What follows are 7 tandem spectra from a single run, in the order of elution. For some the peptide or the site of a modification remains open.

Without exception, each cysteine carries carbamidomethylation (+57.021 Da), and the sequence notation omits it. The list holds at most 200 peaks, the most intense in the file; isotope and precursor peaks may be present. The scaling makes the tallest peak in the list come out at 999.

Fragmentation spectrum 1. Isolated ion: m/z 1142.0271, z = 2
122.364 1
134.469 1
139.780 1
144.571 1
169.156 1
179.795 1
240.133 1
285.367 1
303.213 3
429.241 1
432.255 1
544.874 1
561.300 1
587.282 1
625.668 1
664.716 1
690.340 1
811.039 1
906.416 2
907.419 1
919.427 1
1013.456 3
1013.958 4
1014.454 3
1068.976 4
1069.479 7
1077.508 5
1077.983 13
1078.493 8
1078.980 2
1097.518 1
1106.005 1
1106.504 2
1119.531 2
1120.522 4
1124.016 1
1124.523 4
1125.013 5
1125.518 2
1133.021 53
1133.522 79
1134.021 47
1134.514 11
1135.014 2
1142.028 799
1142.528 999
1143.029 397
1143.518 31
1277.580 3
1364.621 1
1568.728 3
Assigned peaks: y2 = 303.21, y3 = 432.26, y4 = 561.30, y5 = 690.34, y7 = 906.42, y9 = 1119.53, y11 = 1277.58, y12 = 1364.62, y14 = 1568.73, y18^2 = 1013.46, y19^2 = 1077.51, b5 = 587.28, b8 = 919.43, b19^2 = 1068.98, b2-18 = 240.13, parent-18^2 = 1133.02, parent^2 = 1142.03, y7 isotope = 907.42, y18^2 isotope = 1013.96, y18^2 2nd isotope = 1014.45, b19^2 isotope = 1069.48, parent-18^2 isotope = 1133.52, parent-18^2 2nd isotope = 1134.02, parent-18^2 3rd isotope = 1134.51, parent^2 isotope = 1142.53, parent^2 2nd isotope = 1143.03
Peptide call: EKNTNQGFSSANVSEEEERK
Confidence in the match: firm, 99%
Precursor mass error: -0.6 ppm

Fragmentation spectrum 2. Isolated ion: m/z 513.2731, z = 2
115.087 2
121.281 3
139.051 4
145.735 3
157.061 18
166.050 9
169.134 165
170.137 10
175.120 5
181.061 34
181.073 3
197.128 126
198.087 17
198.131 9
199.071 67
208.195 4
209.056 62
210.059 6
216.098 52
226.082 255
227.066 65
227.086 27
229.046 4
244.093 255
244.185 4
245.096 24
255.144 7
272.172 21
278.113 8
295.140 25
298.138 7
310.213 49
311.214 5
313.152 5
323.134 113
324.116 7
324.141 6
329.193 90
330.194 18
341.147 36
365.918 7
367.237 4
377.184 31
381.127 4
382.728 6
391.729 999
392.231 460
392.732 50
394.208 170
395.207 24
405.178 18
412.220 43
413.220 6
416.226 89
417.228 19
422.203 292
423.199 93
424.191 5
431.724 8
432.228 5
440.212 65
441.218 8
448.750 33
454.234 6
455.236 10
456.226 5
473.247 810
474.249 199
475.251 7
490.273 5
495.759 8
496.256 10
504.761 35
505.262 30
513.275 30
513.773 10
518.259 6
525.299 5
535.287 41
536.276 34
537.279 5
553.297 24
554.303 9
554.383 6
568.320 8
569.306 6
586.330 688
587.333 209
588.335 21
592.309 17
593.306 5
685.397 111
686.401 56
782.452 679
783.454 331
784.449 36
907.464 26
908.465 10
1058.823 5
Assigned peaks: y1 = 175.12, y2 = 272.17, y3 = 329.19, y4 = 416.23, y5 = 473.25, y6 = 586.33, y7 = 685.40, y8 = 782.45, y8^2 = 391.73, y9^2 = 448.75, b2 = 244.09, b3 = 341.15, b4 = 440.21, b5 = 553.30, y2-17 = 255.14, y5-18 = 455.24, y6-18 = 568.32, y6-17 = 569.31, y8-18^2 = 382.73, b2-18 = 226.08, b2-17 = 227.07, b3-18 = 323.13, b3-17 = 324.12, b4-18 = 422.20, b5-18 = 535.29, b5-17 = 536.28, b6-18 = 592.31, a2 = 216.10, a3 = 313.15, a4 = 412.22, parent-17^2 = 504.76, parent^2 = 513.28, int(PV-28) = 169.13, int(PV) = 197.13, int(PVL) = 310.21, int(PV-28) isotope = 170.14, int(PV) isotope = 198.13, b2-18 isotope = 227.09, b2 isotope = 245.10, int(PVL) isotope = 311.21, y3 isotope = 330.19, y8^2 isotope = 392.23, y8^2 2nd isotope = 392.73, a4 isotope = 413.22, y4 isotope = 417.23, b4 isotope = 441.22, y5 isotope = 474.25, y5 2nd isotope = 475.25, parent-17^2 isotope = 505.26, parent^2 isotope = 513.77, b5-17 isotope = 537.28, b5 isotope = 554.30, y6 isotope = 587.33, y6 2nd isotope = 588.34, y7 isotope = 686.40, y8 isotope = 783.45
Peptide call: ENPVLGSGPR
Confidence in the match: firm, 99%
Precursor mass error: +1.5 ppm

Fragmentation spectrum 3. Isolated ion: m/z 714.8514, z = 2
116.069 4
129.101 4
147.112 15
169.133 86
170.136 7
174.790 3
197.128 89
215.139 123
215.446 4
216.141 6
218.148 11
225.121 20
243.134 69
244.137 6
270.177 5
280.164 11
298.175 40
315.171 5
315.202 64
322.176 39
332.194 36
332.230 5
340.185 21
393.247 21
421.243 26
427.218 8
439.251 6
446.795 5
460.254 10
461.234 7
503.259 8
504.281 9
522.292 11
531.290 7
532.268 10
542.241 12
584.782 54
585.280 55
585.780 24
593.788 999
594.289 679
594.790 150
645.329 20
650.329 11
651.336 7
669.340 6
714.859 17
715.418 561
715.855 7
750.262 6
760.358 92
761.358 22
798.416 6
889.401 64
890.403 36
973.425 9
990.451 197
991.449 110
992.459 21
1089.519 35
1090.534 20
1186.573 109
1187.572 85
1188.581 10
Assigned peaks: y1 = 147.11, y2 = 218.15, y3 = 332.19, y4 = 460.25, y5 = 531.29, y6 = 645.33, y7 = 760.36, y8 = 889.40, y9 = 990.45, y10 = 1089.52, y11 = 1186.57, y11^2 = 593.79, y12^2 = 650.33, b2 = 243.13, b3 = 340.19, b4 = 439.25, b6 = 669.34, y1-18 = 129.10, y3-17 = 315.17, y9-17 = 973.43, y11-18^2 = 584.78, y11-17^2 = 585.28, b2-18 = 225.12, b3-18 = 322.18, b4-18 = 421.24, b5-18 = 522.29, a2 = 215.14, int(PV-28) = 169.13, int(PV) = 197.13, int(PVT-18) = 280.16, int(PVT) = 298.18, int(PVTE) = 427.22, int(PV-28) isotope = 170.14, a2 isotope = 216.14, b2 isotope = 244.14, y11-17^2 isotope = 585.78, y11^2 isotope = 594.29, y11^2 2nd isotope = 594.79, y7 isotope = 761.36, y8 isotope = 890.40, y9 isotope = 991.45, y9 2nd isotope = 992.46, y11 isotope = 1187.57, y11 2nd isotope = 1188.58
Peptide call: ELPVTEN[Deamidated]NAQNAK
Confidence in the match: fair, 65%
Other contenders: ELPVTENNAQ[Deamidated]NAK (speculative, 25%)
Positional isomers that this scan does not fully resolve.

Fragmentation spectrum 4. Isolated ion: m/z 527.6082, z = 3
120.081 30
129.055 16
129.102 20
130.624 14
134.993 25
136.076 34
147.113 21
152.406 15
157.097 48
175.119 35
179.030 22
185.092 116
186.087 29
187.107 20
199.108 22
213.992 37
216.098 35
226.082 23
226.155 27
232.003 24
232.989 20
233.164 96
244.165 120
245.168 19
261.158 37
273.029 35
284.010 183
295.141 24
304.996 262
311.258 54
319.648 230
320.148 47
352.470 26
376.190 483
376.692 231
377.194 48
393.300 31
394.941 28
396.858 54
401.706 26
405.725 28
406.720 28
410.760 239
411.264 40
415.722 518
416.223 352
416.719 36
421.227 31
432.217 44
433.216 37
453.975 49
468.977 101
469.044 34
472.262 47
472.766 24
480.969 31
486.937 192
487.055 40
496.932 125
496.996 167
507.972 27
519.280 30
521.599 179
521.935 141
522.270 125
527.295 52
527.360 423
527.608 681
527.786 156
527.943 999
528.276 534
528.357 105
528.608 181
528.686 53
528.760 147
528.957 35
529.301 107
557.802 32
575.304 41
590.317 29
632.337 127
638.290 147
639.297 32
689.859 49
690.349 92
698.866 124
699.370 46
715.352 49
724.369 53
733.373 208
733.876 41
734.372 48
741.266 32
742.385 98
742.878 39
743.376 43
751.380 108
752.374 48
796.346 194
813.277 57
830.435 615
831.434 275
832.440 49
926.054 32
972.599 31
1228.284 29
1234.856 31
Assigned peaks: y1 = 175.12, y4 = 432.22, y6 = 632.34, y8 = 830.44, y8^2 = 415.72, y9^2 = 472.26, y13^2 = 698.87, y14^2 = 742.39, b2 = 185.09, b6 = 638.29, b6^2 = 319.65, b7 = 751.38, b7^2 = 376.19, b11^2 = 575.30, y8-18^2 = 406.72, y13-18^2 = 689.86, y13-17^2 = 690.35, b3-18 = 295.14, a2 = 157.10, parent-18^3 = 521.60, parent^3 = 527.61, int(PT) = 199.11, int(SQ) = 216.10, b6^2 isotope = 320.15, b7^2 isotope = 376.69, b7^2 2nd isotope = 377.19, y8^2 isotope = 416.22, y9^2 isotope = 472.77, parent-18^3 isotope = 521.94, parent-18^3 2nd isotope = 522.27, parent^3 isotope = 527.94, parent^3 2nd isotope = 528.28, parent^3 3rd isotope = 528.61, b6 isotope = 639.30, y13^2 isotope = 699.37, y8 isotope = 831.43, y8 2nd isotope = 832.44
Peptide call: PSQTSHLPTSLAADR
Confidence in the match: firm, 99%
Precursor mass error: +4.6 ppm

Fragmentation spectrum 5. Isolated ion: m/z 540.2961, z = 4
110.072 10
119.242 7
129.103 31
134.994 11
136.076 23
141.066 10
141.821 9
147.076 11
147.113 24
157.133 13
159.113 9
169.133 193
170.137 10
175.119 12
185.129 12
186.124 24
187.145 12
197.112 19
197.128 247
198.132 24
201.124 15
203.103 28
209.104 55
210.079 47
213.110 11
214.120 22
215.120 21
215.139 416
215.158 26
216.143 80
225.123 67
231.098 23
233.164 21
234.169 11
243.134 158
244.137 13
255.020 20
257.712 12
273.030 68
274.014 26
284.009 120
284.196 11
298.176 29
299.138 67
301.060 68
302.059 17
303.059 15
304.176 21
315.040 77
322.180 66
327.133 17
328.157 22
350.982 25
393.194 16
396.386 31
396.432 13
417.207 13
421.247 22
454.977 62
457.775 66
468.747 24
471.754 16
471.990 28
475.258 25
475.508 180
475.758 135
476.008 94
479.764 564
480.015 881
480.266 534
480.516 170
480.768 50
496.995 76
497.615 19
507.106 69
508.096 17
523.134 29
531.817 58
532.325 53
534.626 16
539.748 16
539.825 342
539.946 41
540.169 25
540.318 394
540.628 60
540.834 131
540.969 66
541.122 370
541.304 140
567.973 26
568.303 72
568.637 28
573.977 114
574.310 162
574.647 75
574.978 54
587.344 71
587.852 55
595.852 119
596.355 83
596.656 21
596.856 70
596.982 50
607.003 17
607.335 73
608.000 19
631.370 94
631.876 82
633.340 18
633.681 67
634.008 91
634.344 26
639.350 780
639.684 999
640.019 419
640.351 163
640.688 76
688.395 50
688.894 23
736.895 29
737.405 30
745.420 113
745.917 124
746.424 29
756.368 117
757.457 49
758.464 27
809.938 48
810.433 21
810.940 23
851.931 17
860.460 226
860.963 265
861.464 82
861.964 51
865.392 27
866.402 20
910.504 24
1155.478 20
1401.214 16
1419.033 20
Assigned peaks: y1 = 147.11, y9^2 = 531.82, y10^2 = 595.85, y11^2 = 631.37, y11^3 = 421.25, y12^2 = 688.40, y13^2 = 745.42, y14^2 = 809.94, y15^2 = 860.46, y15^3 = 573.98, y16^3 = 607.00, y17^3 = 639.35, y17^4 = 479.76, b2 = 243.13, y1-18 = 129.10, y10-17^2 = 587.34, y13-17^2 = 736.90, b2-18 = 225.12, b3-18 = 322.18, a2 = 215.14, int(PVT) = 298.18, a2 isotope = 216.14, b2 isotope = 244.14, y17^4 isotope = 480.02, y17^4 2nd isotope = 480.27, y17^4 3rd isotope = 480.52, y15^3 isotope = 574.31, y15^3 2nd isotope = 574.65, y15^3 3rd isotope = 574.98, y10^2 isotope = 596.36, y10^2 2nd isotope = 596.86, y11^2 isotope = 631.88, y17^3 isotope = 639.68, y17^3 2nd isotope = 640.02, y17^3 3rd isotope = 640.35, y12^2 isotope = 688.89, y13^2 isotope = 745.92, y13^2 2nd isotope = 746.42, y14^2 isotope = 810.43, y14^2 2nd isotope = 810.94, y15^2 isotope = 860.96, y15^2 2nd isotope = 861.46, y15^2 3rd isotope = 861.96
Peptide call: ELPVTENNAQNAKVSRFLK
Confidence in the match: firm, 99%
Precursor mass error: +0.5 ppm

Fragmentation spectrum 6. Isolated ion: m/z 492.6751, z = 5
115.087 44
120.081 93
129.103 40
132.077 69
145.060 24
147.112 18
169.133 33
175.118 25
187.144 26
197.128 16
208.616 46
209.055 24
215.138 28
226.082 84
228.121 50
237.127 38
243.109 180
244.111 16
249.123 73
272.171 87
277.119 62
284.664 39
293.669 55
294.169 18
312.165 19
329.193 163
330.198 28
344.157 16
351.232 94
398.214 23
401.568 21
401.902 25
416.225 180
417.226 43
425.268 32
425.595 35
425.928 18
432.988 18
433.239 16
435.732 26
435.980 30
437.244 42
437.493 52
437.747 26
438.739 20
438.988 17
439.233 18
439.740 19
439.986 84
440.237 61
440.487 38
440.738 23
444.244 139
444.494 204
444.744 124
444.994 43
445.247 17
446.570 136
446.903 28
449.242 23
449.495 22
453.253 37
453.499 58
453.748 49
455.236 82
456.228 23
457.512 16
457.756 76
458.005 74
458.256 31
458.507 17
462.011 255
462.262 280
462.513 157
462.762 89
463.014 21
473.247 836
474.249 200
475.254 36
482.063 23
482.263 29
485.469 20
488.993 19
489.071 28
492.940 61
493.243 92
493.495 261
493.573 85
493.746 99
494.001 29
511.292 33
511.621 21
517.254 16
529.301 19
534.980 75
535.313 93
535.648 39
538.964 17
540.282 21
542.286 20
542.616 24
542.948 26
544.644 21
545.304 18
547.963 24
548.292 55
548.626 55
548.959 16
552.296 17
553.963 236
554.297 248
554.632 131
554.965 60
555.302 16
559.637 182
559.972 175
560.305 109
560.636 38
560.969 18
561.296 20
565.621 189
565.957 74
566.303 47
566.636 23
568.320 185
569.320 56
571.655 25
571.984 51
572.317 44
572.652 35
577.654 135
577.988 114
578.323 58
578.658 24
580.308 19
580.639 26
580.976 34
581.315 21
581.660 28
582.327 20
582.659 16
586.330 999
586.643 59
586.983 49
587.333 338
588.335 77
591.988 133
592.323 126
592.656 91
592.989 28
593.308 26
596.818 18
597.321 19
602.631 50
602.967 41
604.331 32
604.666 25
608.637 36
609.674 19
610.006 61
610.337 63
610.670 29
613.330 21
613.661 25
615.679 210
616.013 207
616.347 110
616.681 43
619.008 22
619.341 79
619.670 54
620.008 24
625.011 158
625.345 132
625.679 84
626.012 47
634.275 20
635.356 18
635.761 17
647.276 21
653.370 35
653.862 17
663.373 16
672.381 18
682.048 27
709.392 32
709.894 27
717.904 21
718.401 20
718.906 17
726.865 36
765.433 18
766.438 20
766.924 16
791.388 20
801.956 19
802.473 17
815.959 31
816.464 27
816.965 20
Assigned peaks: y1 = 175.12, y2 = 272.17, y3 = 329.19, y4 = 416.23, y4^2 = 208.62, y5 = 473.25, y5^2 = 237.13, y6 = 586.33, y6^2 = 293.67, b2 = 243.11, b3 = 344.16, b9^2 = 540.28, b10^2 = 596.82, b10^3 = 398.21, b14^3 = 559.64, b15^3 = 591.99, b16^3 = 625.01, y3-17 = 312.17, y5-18 = 455.24, y5-18^2 = 228.12, y6-18 = 568.32, y6-18^2 = 284.66, y8-17 = 765.43, y9-17^2 = 440.24, b2-17 = 226.08, b4-18 = 439.23, parent-17^5 = 489.07, int(GS) = 145.06, int(PV-28) = 169.13, int(TL-28) = 187.14, int(PV) = 197.13, int(TL) = 215.14, b2 isotope = 244.11, y6^2 isotope = 294.17, y3 isotope = 330.20, y4 isotope = 417.23, y9-17^2 isotope = 440.74, y5 isotope = 474.25, y5 2nd isotope = 475.25, b14^3 isotope = 559.97, b14^3 2nd isotope = 560.31, b14^3 3rd isotope = 560.64, y6-18 isotope = 569.32, y6 isotope = 587.33, y6 2nd isotope = 588.34, b15^3 isotope = 592.32, b15^3 2nd isotope = 592.66, b15^3 3rd isotope = 592.99, b10^2 isotope = 597.32, b16^3 isotope = 625.35, b16^3 2nd isotope = 625.68, b16^3 3rd isotope = 626.01, y8-17 isotope = 766.44
Peptide call: NQTLDEKHLLLKENPVLGSGPR picked at isotope +1
Confidence in the match: good, 90%

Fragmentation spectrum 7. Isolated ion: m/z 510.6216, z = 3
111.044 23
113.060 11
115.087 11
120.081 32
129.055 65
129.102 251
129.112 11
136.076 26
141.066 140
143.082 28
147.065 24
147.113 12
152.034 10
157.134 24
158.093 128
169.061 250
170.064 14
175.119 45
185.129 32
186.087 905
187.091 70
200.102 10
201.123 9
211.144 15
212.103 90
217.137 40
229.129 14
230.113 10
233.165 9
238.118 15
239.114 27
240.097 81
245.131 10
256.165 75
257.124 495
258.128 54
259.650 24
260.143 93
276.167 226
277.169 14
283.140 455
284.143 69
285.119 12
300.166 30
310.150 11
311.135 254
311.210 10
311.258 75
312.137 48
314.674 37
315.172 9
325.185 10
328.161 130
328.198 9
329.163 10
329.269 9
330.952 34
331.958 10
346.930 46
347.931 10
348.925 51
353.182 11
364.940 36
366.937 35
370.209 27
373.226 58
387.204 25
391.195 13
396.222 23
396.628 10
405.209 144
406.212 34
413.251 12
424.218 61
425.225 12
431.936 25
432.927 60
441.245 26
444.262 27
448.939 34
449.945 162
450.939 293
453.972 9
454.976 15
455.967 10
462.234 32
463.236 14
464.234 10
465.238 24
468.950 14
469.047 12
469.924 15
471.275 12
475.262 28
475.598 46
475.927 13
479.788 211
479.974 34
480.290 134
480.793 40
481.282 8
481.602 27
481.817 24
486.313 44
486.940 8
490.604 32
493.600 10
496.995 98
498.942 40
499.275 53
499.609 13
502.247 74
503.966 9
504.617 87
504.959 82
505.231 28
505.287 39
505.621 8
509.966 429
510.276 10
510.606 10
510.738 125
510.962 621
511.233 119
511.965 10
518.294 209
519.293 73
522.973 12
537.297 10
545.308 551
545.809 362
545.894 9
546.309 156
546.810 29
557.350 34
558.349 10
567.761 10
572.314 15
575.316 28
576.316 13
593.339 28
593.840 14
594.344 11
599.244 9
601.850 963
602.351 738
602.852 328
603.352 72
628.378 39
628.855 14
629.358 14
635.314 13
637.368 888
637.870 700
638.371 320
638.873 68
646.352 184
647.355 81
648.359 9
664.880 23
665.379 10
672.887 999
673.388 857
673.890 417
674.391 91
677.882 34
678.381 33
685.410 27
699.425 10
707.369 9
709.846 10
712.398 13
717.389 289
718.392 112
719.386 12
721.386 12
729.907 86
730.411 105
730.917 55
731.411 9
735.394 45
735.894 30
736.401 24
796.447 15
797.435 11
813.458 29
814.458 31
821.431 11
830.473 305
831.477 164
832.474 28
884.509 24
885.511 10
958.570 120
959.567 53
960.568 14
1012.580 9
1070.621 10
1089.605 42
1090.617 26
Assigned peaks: y1 = 175.12, y2 = 276.17, y3 = 405.21, y4 = 518.29, y4^2 = 259.65, y5 = 646.35, y6 = 717.39, y7 = 830.47, y8 = 958.57, y8^2 = 479.79, y9 = 1089.61, y9^2 = 545.31, y10^2 = 601.85, y11^2 = 637.37, y12^2 = 672.89, y13^2 = 729.91, y13^3 = 486.94, b2 = 186.09, b3 = 257.12, b4 = 328.16, b5 = 441.25, b8 = 813.46, b9 = 884.51, y5-18^2 = 314.67, y8-17^2 = 471.28, y10-17^2 = 593.34, y11-17^2 = 628.86, b2-17 = 169.06, b3-18 = 239.11, b3-17 = 240.10, b4-18 = 310.15, b4-17 = 311.14, b5-17 = 424.22, a2 = 158.09, a3 = 229.13, a4 = 300.17, a5 = 413.25, parent-18^3 = 504.62, int(AA-28) = 115.09, int(AA) = 143.08, int(AL-28) = 157.13, int(AL) = 185.13, int(AQ) = 200.10, int(LM-28) = 217.14, int(LM) = 245.13, int(AAL) = 256.17, int(MK) = 260.14, int(NAAL) = 370.21, int(LMK) = 373.23, int(AALM) = 387.20, int(ALMK) = 444.26, int(LMKL) = 486.31, imm R = 129.11, b2-17 isotope = 170.06, b2 isotope = 187.09, b3 isotope = 258.13, y2 isotope = 277.17, b4-17 isotope = 312.14, y5-18^2 isotope = 315.17, b4 isotope = 329.16, y3 isotope = 406.21, b5-17 isotope = 425.23, y8^2 isotope = 480.29, y8^2 2nd isotope = 480.79, y4 isotope = 519.29, y9^2 isotope = 545.81, y9^2 2nd isotope = 546.31, y9^2 3rd isotope = 546.81, y10-17^2 isotope = 593.84, y10-17^2 2nd isotope = 594.34, y10^2 isotope = 602.35, y10^2 2nd isotope = 602.85, y10^2 3rd isotope = 603.35, y11-17^2 isotope = 629.36, y11^2 isotope = 637.87, y11^2 2nd isotope = 638.37, y11^2 3rd isotope = 638.87, y5 isotope = 647.36, y5 2nd isotope = 648.36, y12^2 isotope = 673.39, y12^2 2nd isotope = 673.89, y12^2 3rd isotope = 674.39, y6 isotope = 718.39, y13^2 isotope = 730.41, y13^2 2nd isotope = 730.92, y7 isotope = 831.48, y7 2nd isotope = 832.47, b9 isotope = 885.51, y8 isotope = 959.57, y8 2nd isotope = 960.57, y9 isotope = 1090.62
Peptide call: ANAALMKLAQLETR
Confidence in the match: firm, 99%
Precursor mass error: +2.2 ppm

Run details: Taxonomy: Homo sapiens. enzyme=trypsin. MS2 fragmentation method: HCD.